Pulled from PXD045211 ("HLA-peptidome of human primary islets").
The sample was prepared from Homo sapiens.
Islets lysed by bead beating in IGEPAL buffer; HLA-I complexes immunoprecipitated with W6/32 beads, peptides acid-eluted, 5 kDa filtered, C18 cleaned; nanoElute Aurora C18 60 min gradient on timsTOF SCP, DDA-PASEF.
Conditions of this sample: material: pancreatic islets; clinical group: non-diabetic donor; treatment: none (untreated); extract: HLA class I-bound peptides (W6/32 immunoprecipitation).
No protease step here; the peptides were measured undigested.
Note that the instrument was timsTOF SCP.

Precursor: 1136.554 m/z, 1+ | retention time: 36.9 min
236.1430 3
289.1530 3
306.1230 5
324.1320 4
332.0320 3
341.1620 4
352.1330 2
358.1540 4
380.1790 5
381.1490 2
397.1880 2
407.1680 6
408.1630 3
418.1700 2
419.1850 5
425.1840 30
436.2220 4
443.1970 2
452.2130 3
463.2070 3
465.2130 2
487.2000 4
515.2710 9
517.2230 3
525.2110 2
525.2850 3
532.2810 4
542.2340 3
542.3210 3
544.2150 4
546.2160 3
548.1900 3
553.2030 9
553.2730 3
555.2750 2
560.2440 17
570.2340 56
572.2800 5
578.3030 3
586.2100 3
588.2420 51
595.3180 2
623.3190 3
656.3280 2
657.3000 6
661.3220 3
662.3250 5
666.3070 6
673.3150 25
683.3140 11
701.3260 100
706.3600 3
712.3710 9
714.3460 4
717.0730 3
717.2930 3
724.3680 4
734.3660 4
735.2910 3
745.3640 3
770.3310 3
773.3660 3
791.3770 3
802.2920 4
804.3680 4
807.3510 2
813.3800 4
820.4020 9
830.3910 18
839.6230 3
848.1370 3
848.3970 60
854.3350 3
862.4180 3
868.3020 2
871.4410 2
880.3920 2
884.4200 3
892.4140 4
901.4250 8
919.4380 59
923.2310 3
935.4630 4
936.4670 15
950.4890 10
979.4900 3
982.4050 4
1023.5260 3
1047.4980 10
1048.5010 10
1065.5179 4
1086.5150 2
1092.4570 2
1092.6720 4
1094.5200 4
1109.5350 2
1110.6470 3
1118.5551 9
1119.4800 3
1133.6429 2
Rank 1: GEHTYLFAQA, 99%
Chemical formula: C52H73N13O16; Matched intensity: 62%; Bond coverage: 8 of 9; Protein match: Negative elongation factor C/D (NELFCD, Q8IXH7); Location: 234-243; Protein's organism: Homo sapiens; Order not fixed by the main ion series: G1-E2
Labelled peaks: 701.3260 [b6], 848.3970 [b7], 919.4380 [b8], 570.2340 [b5-H2O], 588.2420 [b5], 425.1840 [b4], 830.3910 [b7-H2O], 560.2440 [a5], 683.3140 [b6-H2O], 1048.5010 [b9 13C], 950.4890 [y8], 1047.4980 [b9], 820.4020 [a7], 712.3710 [y6], 515.2710 [int(HTYL)], 901.4250 [b8-H2O], 324.1320 [b3], 436.2220 [y4], 532.2810 [y5-NH3], 289.1530 [y3], 397.1880 [a4]